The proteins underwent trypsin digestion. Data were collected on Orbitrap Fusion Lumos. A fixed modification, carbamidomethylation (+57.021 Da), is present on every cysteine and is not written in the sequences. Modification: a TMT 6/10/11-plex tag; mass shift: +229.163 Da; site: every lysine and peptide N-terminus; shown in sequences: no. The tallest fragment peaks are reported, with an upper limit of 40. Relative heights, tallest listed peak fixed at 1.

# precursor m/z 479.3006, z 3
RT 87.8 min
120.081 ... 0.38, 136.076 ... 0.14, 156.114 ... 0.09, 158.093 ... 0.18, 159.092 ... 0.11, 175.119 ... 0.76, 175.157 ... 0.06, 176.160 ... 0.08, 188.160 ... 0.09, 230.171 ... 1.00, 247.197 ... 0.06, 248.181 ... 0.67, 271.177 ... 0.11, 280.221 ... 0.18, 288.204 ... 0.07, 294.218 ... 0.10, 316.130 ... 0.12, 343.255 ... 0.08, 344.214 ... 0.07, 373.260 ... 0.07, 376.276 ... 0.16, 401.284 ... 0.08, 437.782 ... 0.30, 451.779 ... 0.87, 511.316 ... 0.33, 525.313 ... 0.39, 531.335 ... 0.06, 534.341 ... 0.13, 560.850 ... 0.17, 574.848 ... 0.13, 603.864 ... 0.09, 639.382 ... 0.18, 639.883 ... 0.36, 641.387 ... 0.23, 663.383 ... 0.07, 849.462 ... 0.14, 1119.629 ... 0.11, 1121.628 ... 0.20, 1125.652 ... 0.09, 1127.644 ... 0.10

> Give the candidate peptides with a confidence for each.
#1 KWEFVLR (prob. 0.99)

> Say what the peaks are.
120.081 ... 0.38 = immonium F, 136.076 ... 0.14 = ?, 156.114 ... 0.09 = ?, 158.093 ... 0.18 = y1-NH3, 159.092 ... 0.11 = immonium W, 175.119 ... 0.76 = y1, 175.157 ... 0.06 = ?, 176.160 ... 0.08 = ?, 188.160 ... 0.09 = ?, 230.171 ... 1.00 = tag ion, 247.197 ... 0.06 = ?, 248.181 ... 0.67 = ?, 271.177 ... 0.11 = y2-NH3, 280.221 ... 0.18 = ?, 288.204 ... 0.07 = y2, 294.218 ... 0.10 = b1 2+, 316.130 ... 0.12 = ?, 343.255 ... 0.08 = ?, 344.214 ... 0.07 = ?, 373.260 ... 0.07 = ?, 376.276 ... 0.16 = ?, 401.284 ... 0.08 = ?, 437.782 ... 0.30 = ?, 451.779 ... 0.87 = b3 2+, 511.316 ... 0.33 = ?, 525.313 ... 0.39 = b4 2+, 531.335 ... 0.06 = ?, 534.341 ... 0.13 = y4, 560.850 ... 0.17 = ?, 574.848 ... 0.13 = b5 2+, 603.864 ... 0.09 = ?, 639.382 ... 0.18 = ?, 639.883 ... 0.36 = ?, 641.387 ... 0.23 = ?, 663.383 ... 0.07 = y5, 849.462 ... 0.14 = y6, 1119.629 ... 0.11 = ?, 1121.628 ... 0.20 = ?, 1125.652 ... 0.09 = ?, 1127.644 ... 0.10 = ?

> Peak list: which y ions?
y1, y2, y4, y5 and y6.

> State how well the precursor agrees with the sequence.
m/z calculated: 479.2990. Resulting error: +3.2 ppm.